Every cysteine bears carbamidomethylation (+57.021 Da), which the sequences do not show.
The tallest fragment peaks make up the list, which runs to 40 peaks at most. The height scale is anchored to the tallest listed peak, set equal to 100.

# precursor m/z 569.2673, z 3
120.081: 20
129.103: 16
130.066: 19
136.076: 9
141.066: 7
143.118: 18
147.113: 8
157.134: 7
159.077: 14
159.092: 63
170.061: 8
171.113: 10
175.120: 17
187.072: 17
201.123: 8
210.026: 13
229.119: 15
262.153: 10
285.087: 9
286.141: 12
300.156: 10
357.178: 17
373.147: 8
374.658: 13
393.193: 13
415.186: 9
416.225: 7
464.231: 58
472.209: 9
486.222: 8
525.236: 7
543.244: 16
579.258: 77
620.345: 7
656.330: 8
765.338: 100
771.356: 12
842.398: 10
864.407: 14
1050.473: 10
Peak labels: 143.118 internal GL-CO; 159.077 a2; 159.092 immonium W; 171.113 internal GL; 175.120 y1; 187.072 b2; 201.123 internal DL-CO; 229.119 internal DL; 262.153 y2; 286.141 internal GLD; 300.156 b3; 357.178 internal LDAG; 374.658 y6-NH3++; 393.193 y3; 415.186 b4; 464.231 y4; 486.222 b5; 525.236 b6-H2O; 543.244 b6; 579.258 y5; 656.330 b7; 765.338 y6; 771.356 b8; 842.398 b9; 864.407 y7; 1050.473 y9
First choice: ADLDAGLDAVWDAMSR 99%
Calculated monoisotopic mass: 1704.7777 Da
Matched intensity: 79%

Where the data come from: Proteins were subjected to digestion with trypsin. Spectrometer: Q Exactive.